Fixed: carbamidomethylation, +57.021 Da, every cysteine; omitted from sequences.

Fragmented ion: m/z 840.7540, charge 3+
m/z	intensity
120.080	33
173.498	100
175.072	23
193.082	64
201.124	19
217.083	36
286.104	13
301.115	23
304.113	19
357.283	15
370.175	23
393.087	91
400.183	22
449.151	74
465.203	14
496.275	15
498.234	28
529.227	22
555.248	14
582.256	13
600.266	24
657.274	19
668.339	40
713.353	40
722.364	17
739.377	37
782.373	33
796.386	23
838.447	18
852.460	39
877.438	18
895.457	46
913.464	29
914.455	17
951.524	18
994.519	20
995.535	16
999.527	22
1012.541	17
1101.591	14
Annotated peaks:
193.082: y2
657.274: y6
301.115: b4
400.183: b5
529.227: b6
600.266: b7
713.353: b8
913.464: b10
1012.541: b11
175.072: y2-H2O
304.113: y3-H2O
582.256: b7-H2O
796.386: b9-H2O
895.457: b10-H2O
994.519: b11-H2O
370.175: int(PSGQ)
465.203: int(FTSE)
498.234: int(PSGQQ)
120.080: imm F
Rank 1: GGGEVEALTVVPSGQQGLAIFTSESS (good, 90%)
Monoisotopic mass: 2519.2391 Da
Precursor mass error: +0.4 ppm
Cleavages seen: 9 of 25
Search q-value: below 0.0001
From protein: Interferon-induced 35 kDa protein homolog (Ifi35, Q9D8C4)
Residues: 261-286
Observed mass: 2519.240 Da
Order taken from the database: G1-E4, T9-V10, P12-I20, F21-E24

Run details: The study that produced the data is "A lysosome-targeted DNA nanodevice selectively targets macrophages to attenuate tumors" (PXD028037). Species sampled: Mus musculus. The sample was digested using trypsin. The mass spectrometer used was Orbitrap Fusion Lumos, with HCD as the fragmentation method.